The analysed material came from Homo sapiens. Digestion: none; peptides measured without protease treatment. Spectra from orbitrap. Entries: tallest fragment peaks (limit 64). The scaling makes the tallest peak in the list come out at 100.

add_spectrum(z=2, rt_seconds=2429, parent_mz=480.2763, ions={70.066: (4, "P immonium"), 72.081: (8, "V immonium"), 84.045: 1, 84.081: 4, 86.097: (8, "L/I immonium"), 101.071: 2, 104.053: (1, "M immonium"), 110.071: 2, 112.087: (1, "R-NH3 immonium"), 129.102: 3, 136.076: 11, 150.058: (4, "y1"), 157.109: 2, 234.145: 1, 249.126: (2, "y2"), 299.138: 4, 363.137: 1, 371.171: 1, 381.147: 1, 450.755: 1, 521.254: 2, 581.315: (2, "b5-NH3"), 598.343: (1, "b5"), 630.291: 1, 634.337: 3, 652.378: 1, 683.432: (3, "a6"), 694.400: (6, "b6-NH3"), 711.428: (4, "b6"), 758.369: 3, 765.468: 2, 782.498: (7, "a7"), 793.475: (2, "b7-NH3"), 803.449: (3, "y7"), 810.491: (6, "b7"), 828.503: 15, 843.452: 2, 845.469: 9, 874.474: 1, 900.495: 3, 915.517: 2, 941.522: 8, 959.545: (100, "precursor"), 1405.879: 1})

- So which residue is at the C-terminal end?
  Methionine, i.e. M.

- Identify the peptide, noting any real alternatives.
  RPRSTLVM, 99%

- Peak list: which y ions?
  y1, y2 and y7.

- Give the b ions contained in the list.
  b5, b6 and b7.

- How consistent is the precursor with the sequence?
  m/z calculated: 480.2764. Resulting error: -0.2 ppm.